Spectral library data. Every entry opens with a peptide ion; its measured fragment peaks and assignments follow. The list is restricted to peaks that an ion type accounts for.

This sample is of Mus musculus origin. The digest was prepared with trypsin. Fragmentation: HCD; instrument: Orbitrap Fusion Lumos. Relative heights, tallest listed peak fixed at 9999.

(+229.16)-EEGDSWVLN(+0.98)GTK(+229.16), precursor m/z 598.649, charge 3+
159.092(3745) "imm. W"
229.118(144) "int. LN(+0.98)"
230.170(1202) "whole tag"
246.124(145) "int. SW-CO"
258.671(176) "y3-H2O^2+"
274.119(120) "int. SW"
316.185(275) "y4-H2O^2+"
331.218(136) "a1"
359.213(509) "b1"
376.276(1909) "y1"
381.732(176) "y5^2+"
459.314(137) "y2-H2O"
460.261(143) "a2"
477.324(1323) "y2"
488.256(668) "b2"
516.335(467) "y3-H2O"
534.346(4931) "y3"
545.278(499) "b3"
631.362(1452) "y4-H2O"
632.346(591) "y4-NH3"
642.294(127) "b4-H2O"
649.372(9247) "y4"
660.304(6035) "b4"
719.342(1127) "a5"
729.326(2372) "b5-H2O"
744.446(1217) "y5-H2O"
747.336(9999) "b5"
762.456(4650) "y5"
843.515(142) "y6-H2O"
861.525(273) "y6"
905.420(4709) "a6"
915.405(1842) "b6-H2O"
933.415(6635) "b6"
1004.489(616) "a7"
1014.473(105) "b7-H2O"
1032.484(1937) "b7"
Confidence: high

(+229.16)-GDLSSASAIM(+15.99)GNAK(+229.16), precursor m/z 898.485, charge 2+
230.170(1836) "whole tag"
287.192(177) "b1"
376.276(1020) "y1"
402.219(2289) "b2"
447.313(599) "y2"
487.308(263) "a3"
515.303(756) "b3"
561.356(370) "y3"
574.340(288) "a4"
602.335(873) "b4"
618.377(1072) "y4"
661.372(499) "a5"
671.356(278) "b5-H2O"
689.367(974) "b5"
701.415(1821) "y5-CH4SO"
732.409(476) "a6"
742.394(219) "b6-H2O"
760.404(1006) "b6"
765.412(174) "y5"
814.498(700) "y6-CH4SO"
819.441(400) "a7"
829.425(449) "b7-H2O"
847.436(1659) "b7"
866.486(9999) "precursor-CH4SO^2+"
885.535(508) "y7-CH4SO"
890.478(536) "a8"
900.462(679) "b8-H2O"
918.473(2192) "b8"
972.567(749) "y8-CH4SO"
1003.562(1684) "a9"
1031.557(1587) "b9"
1043.605(515) "y9-CH4SO"
1114.594(611) "b10-CH4SO"
1130.636(563) "y10-CH4SO"
1171.614(221) "b11-CH4SO"
1217.669(649) "y11-CH4SO"
1285.658(497) "b12-CH4SO"
1330.752(577) "y12-CH4SO"
1356.695(262) "b13-CH4SO"
1445.776(142) "y13-CH4SO"
Confidence: high

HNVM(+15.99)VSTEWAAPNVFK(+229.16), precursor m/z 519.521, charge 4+
120.081(2907) "imm. F"
159.092(4677) "imm. W"
169.097(370) "int. AP"
184.108(677) "int. PN-CO"
212.103(4231) "int. PN"
230.129(340) "int. WA-CO"
230.170(1648) "whole tag"
231.097(336) "int. TE"
235.083(303) "b2-NH3"
249.610(1041) "b4^2+"
252.109(2149) "b2"
258.124(755) "int. WA"
262.176(388) "y2^2+"
283.140(277) "int. APN"
311.171(824) "int. PNV"
323.183(272) "a3"
329.161(273) "int. WAA"
333.167(992) "b3-H2O"
342.661(295) "b6^2+"
351.178(3444) "b3"
361.154(412) "int. NVM(+15.99)"
376.276(9999) "y1"
417.258(486) "y5^2+"
434.215(431) "b4-CH4SO"
498.213(3591) "b4"
523.344(9398) "y2"
533.283(406) "b5-CH4SO"
569.286(801) "a5"
597.281(1963) "b5"
622.413(1952) "y3"
666.302(628) "b6-H2O"
684.314(426) "b6"
719.428(360) "y4-NH3"
736.455(1433) "y4"
767.351(379) "b7-H2O"
816.482(359) "y5-NH3"
833.507(2335) "y5"
896.392(436) "b8-H2O"
904.545(377) "y6"
914.402(1575) "b8"
Confidence: high

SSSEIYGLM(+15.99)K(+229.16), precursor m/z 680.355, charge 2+
136.076(864) "imm. Y"
147.076(454) "a2"
157.061(491) "b2-H2O"
175.071(891) "b2"
230.170(1340) "whole tag"
244.093(1715) "b3-H2O"
262.103(319) "b3"
286.103(575) "int. SSE-H2O"
304.114(387) "int. SSE"
312.155(556) "int. SEI-H2O"
330.166(746) "int. SEI"
334.176(401) "int. IYG"
363.151(457) "a4"
373.136(2529) "b4-H2O"
376.276(2754) "y1"
391.146(1745) "b4"
428.744(378) "y5^2+"
459.313(3437) "y2-CH4SO"
476.235(513) "a5"
486.220(283) "b5-H2O"
504.230(280) "b5"
523.312(2324) "y2"
572.397(1664) "y3-CH4SO"
629.419(8817) "y4-CH4SO"
636.395(905) "y3"
693.417(3874) "y4"
792.482(9999) "y5-CH4SO"
856.480(3291) "y5"
905.566(1568) "y6-CH4SO"
969.564(498) "y6"
1034.608(289) "y7-CH4SO"
Confidence: high